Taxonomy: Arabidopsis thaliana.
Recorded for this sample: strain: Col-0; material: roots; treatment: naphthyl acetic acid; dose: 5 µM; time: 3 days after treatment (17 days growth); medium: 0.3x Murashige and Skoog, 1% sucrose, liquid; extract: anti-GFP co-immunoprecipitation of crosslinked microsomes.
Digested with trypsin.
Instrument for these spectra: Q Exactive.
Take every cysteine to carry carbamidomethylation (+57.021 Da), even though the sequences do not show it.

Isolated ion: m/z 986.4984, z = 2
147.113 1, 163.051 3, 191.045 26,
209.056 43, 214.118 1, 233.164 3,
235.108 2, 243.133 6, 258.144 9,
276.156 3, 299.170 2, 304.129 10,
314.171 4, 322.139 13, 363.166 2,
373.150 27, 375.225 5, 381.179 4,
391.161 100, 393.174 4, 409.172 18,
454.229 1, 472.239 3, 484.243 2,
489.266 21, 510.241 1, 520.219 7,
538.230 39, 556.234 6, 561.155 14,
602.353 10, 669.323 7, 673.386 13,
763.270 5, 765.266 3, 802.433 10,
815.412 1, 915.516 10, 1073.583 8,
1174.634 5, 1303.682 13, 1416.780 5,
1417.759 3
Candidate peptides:
1. EGLSFIETSALEALNVEK + a sodium ion in place of a proton (+21.982 Da) (site open) [90%]
Peak assignments:
y1: 147.11
b2-H2O: 191.05
b2: 209.06
int(NV): 214.12
int(SF): 235.11
int(IE): 243.13
y2-H2O: 258.14
y2: 276.16
int(ALN): 299.17
b3-H2O: 304.13
int(ALE): 314.17
b3: 322.14
y3: 375.23
a4: 381.18
b4-H2O: 391.16
b4: 409.17
y4-NH3: 472.24
y4: 489.27
b5-H2O: 538.23
b5: 556.23
y5: 602.35
b6: 669.32
y6: 673.39
y7: 802.43
y8: 915.52
y10: 1073.58
y11: 1174.63
y12: 1303.68
y13: 1416.78